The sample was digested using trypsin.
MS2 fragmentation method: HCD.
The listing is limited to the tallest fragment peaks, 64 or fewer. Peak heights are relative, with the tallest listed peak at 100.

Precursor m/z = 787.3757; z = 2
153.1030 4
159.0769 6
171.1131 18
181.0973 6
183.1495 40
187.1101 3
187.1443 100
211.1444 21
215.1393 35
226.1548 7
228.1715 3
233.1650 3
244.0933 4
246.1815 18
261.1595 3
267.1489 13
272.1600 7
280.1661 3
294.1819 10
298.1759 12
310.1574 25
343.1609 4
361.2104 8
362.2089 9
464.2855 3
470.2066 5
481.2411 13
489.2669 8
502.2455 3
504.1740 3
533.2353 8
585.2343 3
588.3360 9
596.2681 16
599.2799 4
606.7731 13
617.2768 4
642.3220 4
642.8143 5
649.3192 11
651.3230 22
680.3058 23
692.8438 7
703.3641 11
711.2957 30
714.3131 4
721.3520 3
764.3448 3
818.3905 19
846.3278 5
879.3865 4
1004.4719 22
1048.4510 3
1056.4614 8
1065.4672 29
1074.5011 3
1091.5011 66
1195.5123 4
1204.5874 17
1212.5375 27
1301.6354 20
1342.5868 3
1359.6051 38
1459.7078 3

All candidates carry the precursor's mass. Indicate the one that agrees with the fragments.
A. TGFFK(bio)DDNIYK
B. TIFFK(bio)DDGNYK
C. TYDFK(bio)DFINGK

Candidate B: TIFFK(bio)DDGNYK. Totals of matched b and y ions: 2 for A, 12 for B and 1 for C.

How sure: 0.90
Annotation: 187.14 -> a2, 215.14 -> b2, 233.17 -> internal-IF-CO, 261.16 -> internal-IF, 362.21 -> b3, 470.21 -> internal-K(bio)D, 481.24 -> y4, 502.25 -> internal-FK(bio), 533.24 -> y7++, 585.23 -> internal-K(bio)DD, 596.27 -> y5, 606.77 -> y8++, 617.28 -> internal-FK(bio)D, 649.32 -> internal-FFK(bio), 680.31 -> y9++, 711.30 -> y6, 714.31 -> b10++, 764.34 -> internal-FFK(bio)D, 1048.45 -> y7-NH3, 1065.47 -> y7, 1195.51 -> y8-NH3, 1212.54 -> y8, 1342.59 -> y9-NH3, 1359.61 -> y9